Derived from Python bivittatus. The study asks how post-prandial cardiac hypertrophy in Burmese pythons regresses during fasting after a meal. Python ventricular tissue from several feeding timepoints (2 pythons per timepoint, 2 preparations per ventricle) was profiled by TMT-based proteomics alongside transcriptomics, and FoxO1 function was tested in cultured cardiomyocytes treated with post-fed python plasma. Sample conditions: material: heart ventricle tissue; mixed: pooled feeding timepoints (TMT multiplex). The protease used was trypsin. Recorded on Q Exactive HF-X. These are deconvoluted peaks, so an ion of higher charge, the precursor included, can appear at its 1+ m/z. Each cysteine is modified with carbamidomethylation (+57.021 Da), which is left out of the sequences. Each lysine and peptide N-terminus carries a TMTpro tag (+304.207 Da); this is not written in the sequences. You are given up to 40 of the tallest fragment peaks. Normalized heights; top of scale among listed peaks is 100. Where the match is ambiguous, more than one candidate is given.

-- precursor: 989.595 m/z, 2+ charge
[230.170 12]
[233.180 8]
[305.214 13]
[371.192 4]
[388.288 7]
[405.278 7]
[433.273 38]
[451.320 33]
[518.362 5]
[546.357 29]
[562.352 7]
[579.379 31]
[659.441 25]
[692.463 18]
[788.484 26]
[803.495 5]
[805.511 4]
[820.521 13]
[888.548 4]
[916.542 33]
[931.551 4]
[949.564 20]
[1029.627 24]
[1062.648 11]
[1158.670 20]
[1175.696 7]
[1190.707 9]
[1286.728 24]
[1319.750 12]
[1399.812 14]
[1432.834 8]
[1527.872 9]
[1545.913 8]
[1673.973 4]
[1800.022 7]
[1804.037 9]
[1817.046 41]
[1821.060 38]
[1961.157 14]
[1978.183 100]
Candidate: QLLEQIEQIQK
Confidence: 99%
PTMs: only the fixed ones; Formula: C76[13C]14H154N18[15N]4O26; Calculated mass: 1977.1756 Da; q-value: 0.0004
Fragment matches:
- precursor, 1978.183
- b1, 433.273
- y1, 451.320
- b5, 916.542
- y2, 579.379
- b2, 546.357
- b4, 788.484
- b3, 659.441
- b8, 1286.728
- b6, 1029.627
- b7, 1158.670
- y5, 949.564
- y3, 692.463
- b9, 1399.812
- whole tag, 305.214
- y4, 820.521
- y8, 1319.750
- y6, 1062.648
- y7, 1190.707
- b10, 1527.872
- y10, 1545.913
- y9, 1432.834
- y2-NH3, 562.352
- a1, 405.278
- a2, 518.362
- y4-NH3, 803.495
- a5, 888.548
- y5-H2O, 931.551
- int LEQ, 371.192